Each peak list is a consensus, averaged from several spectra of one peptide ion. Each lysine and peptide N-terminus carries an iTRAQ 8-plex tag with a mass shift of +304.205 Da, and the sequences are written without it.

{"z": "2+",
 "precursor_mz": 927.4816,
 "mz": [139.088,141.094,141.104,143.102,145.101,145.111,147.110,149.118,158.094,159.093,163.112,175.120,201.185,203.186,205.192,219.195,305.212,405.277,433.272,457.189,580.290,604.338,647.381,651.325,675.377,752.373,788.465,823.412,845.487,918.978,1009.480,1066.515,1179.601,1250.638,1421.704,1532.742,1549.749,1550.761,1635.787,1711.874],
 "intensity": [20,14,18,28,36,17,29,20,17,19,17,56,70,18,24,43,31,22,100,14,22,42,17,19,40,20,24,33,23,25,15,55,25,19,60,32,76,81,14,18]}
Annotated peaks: 158.094 [y1-NH3], 159.093 [Imm-W], 175.120 [y1], 305.212 [whole tag], 405.277 [a1], 433.272 [b1], 580.290 [y6], 604.338 [b3], 647.381 [a4], 651.325 [y7], 675.377 [b4], 752.373 [y8], 788.465 [b5], 823.412 [y9], 845.487 [b6], 918.978 [parent-NH3^2], 1009.480 [y10], 1066.515 [y11], 1179.601 [y12], 1250.638 [y13], 1421.704 [y15]
Peptide: QGNALGWATAGGSGFR
How sure: high, 99%
Next best: n/a
Molecular formula: C74[13C]7H124N25[15N]O24 | Matched intensity: 54% | Bonds covered: 10 of 15

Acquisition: Derived from Escherichia coli. Fragmentation = HCD.